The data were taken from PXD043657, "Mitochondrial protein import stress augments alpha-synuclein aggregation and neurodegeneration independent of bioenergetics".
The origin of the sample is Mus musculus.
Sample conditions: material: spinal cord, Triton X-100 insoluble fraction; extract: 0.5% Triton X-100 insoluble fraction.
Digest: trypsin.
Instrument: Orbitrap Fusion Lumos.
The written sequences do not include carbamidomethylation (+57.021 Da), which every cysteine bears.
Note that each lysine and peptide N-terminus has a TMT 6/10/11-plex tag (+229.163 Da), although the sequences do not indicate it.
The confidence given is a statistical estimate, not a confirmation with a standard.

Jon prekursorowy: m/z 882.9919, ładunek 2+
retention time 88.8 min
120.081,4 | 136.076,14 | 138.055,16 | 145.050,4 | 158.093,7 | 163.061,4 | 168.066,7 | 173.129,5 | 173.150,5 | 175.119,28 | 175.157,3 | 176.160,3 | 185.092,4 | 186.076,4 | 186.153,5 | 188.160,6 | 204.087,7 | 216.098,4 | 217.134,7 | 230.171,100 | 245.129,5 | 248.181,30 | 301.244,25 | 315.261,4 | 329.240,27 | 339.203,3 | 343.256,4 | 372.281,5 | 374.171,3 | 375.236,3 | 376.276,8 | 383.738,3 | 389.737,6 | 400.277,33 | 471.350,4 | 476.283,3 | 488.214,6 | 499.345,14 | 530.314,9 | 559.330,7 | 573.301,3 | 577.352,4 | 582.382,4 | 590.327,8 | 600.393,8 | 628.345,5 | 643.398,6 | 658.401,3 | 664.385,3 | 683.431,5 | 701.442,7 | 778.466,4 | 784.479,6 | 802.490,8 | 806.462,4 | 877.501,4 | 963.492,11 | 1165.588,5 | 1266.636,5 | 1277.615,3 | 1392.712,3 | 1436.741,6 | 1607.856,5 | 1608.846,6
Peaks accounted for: 175.119 y_1 | 375.236 y_3 | 476.283 y_4 | 590.327 y_5 | 963.492 y_8 | 1165.588 y_10 | 1266.636 y_11 | 1436.741 y_13 | 329.240 b_1 | 400.277 b_2 | 499.345 b_3 | 600.393 b_4 | 701.442 b_5 | 802.490 b_6 | 158.093 y_1-17 | 573.301 y_5-17 | 582.382 b_4-18 | 683.431 b_5-18 | 784.479 b_6-18 | 301.244 a_1 | 372.281 a_2 | 471.350 a_3 | 216.098 internal-NT | 217.134 internal-PF-28 | 245.129 internal-PF | 374.171 internal-PFE | 488.214 internal-PFEN | 120.081 imm(F) | 230.171 cleaved tag
Top candidate: VAVTTTPFENTSIR
Confidence: confident
Elemental formula: C75[13C]4H130N19[15N]O25 | Cleavages seen: 10 of 13 | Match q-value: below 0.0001 | From protein: Microtubule-associated serine/threonine-protein kinase 1 (Mast1, Q9R1L5) | Residues: 1049-1062 | Protein's organism: Mus musculus | Observed mass: 1763.969 Da | Residues the ladder does not order: P7-E9, S12-I13